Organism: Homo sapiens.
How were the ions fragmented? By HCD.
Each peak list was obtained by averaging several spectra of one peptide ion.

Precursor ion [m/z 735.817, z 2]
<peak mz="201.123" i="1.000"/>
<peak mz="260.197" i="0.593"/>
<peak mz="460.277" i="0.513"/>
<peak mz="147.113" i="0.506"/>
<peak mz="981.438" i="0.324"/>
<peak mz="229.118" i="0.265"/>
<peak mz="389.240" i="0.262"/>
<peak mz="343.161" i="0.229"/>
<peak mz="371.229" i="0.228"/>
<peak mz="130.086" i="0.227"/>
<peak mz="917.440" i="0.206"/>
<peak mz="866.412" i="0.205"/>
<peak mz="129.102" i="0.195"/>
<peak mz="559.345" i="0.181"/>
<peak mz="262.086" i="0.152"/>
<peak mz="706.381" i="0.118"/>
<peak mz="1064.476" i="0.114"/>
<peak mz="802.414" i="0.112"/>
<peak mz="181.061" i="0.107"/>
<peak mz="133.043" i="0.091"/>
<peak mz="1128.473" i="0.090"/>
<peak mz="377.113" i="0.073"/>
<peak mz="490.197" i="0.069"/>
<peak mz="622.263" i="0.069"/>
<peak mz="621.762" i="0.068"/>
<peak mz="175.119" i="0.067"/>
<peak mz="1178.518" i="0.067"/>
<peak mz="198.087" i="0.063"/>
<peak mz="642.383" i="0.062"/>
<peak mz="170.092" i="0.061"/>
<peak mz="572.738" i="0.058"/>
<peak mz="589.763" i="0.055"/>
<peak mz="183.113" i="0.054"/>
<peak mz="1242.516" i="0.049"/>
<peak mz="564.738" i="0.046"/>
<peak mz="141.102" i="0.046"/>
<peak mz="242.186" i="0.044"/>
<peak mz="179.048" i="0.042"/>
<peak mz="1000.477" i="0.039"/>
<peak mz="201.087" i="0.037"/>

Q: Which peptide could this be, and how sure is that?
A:
1. DLNM[Oxidation]DC[Carbamidomethyl]M[Oxidation]VAEIK 99%

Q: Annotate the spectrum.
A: a2 (201.123), y2 (260.197), y4 (460.277), y1 (147.113), y8 (981.438), b2 (229.118), y3 (389.240), b3 (343.161), y3-18 (371.229), y1-17 (130.086), y8-64 (917.440), y7 (866.412), y1-18 (129.102), y5 (559.345), NM[Oxidation] internal (262.086), y6 (706.381), y9-64 (1064.476), y7-64 (802.414), immonium C(cam) (133.043), y9 (1128.473), NM[Oxidation]D internal (377.113), b4 (490.197), y10^2 M+1 (622.263), y10^2 (621.762), y10-64 (1178.518), y6-64 (642.383), y10-64^2 (589.763), y10 (1242.516), y9^2 (564.738), y2-18 (242.186), AE internal (201.087)

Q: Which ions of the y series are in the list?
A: y1, y2, y3, y4, y5, y6, y7, y8, y9 and y10.

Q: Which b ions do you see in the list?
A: b2, b3 and b4.

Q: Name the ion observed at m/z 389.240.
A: Peak at m/z 389.240, assigned y3: the last 3 residues (EIK), charge 1+.